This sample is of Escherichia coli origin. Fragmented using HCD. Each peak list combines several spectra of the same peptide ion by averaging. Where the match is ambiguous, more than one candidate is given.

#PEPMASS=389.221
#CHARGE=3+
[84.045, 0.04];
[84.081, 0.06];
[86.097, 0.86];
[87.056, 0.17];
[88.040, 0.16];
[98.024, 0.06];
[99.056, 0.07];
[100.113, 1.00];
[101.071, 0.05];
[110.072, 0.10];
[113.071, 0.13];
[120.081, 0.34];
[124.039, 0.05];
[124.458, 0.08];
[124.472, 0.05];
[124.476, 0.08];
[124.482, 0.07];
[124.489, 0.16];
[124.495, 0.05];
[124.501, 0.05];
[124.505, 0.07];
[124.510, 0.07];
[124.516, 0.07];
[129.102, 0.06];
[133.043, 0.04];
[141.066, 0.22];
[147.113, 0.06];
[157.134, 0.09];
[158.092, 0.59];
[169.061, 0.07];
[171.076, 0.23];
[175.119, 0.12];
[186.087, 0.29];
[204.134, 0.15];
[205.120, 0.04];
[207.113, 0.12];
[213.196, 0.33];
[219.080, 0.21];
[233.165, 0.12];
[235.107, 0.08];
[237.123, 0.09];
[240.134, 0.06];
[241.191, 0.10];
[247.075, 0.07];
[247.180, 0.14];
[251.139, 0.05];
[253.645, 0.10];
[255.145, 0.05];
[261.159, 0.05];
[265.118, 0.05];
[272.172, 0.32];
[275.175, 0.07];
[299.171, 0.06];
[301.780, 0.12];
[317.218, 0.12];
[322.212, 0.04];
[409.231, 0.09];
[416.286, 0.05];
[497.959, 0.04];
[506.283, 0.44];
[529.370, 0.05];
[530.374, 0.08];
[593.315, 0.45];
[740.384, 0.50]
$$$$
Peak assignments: Imm-L/I (86.097), a1 (87.056), Imm-H (110.072), Imm-F (120.081), a2 (158.092), b2-NH3 (169.061), y1 (175.119), b2 (186.087), y3^2+ (205.120), FS-CO internal (207.113), II[Methyl]-CO internal (213.196), FS internal (235.107), II[Methyl] internal (241.191), I[Methyl]F-CO internal (247.180), y4^2+ (253.645), y2-NH3 (255.145), y2 (272.172), I[Methyl]F internal (275.175), b3 (299.171), y3 (409.231), y4 (506.283), y5 (593.315), y6 (740.384)
Putative IDs:
* NAII[Methyl]FSPHPR - very high, 99%
Mods: methylation on I4 | Monoisotopic mass: 1164.6404 Da | Share of listed intensity explained: 55% | Species: Escherichia coli | Stretches of unproven order: N1-A2